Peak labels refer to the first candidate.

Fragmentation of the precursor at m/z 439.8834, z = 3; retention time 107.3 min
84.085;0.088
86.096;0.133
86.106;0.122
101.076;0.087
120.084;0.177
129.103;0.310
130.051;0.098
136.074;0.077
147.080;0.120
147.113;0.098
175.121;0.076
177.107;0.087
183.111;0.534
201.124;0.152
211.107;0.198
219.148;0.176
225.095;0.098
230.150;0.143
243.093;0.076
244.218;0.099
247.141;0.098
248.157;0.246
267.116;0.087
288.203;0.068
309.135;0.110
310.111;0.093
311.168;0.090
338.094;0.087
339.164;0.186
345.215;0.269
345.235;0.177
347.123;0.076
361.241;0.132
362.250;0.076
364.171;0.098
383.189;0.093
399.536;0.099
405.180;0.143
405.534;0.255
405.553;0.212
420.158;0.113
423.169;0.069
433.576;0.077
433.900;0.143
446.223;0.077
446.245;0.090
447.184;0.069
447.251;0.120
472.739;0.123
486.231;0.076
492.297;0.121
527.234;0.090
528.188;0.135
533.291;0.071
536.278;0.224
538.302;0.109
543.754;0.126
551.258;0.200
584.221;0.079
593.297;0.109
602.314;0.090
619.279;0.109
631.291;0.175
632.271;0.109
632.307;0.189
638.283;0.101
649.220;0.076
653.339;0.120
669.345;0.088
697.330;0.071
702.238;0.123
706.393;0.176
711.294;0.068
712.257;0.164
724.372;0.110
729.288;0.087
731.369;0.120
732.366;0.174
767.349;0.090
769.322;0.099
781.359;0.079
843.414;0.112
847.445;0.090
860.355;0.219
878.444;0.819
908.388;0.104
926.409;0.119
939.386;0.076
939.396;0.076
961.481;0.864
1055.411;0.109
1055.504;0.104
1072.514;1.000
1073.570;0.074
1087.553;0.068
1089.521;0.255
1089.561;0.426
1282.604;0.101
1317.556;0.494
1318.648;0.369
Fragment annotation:
86.096	immonium L/I
136.074	immonium Y
147.113	y1
201.124	a2
211.107	b2-H2O
230.150	y2-H2O
248.157	y2
339.164	b3-H2O
361.241	y3
527.234	b8-NH3 2+
653.339	y5
847.445	y6
939.396	b7-H2O
961.481	y7
1072.514	y8-NH3
1089.521	y8
Call: EVQNH(cam)YEITK (prob. 85%); else other (prob. 15%)
Mods: carbamidomethylation on H5; Calculated monoisotopic mass: 1316.6361 Da; Protein: Bifunctional DNA-directed RNA polymerase subunit beta-beta' (rpoBC, O25806); Position in protein: 1034-1043; Taxon: Helicobacter pylori; Order not shown by the fragments: E1-V2, Y6-E7

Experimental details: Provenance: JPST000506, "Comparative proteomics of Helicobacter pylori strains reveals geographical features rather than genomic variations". Conditions of this sample: organism: Helicobacter pylori. Enzyme used for proteolysis: trypsin.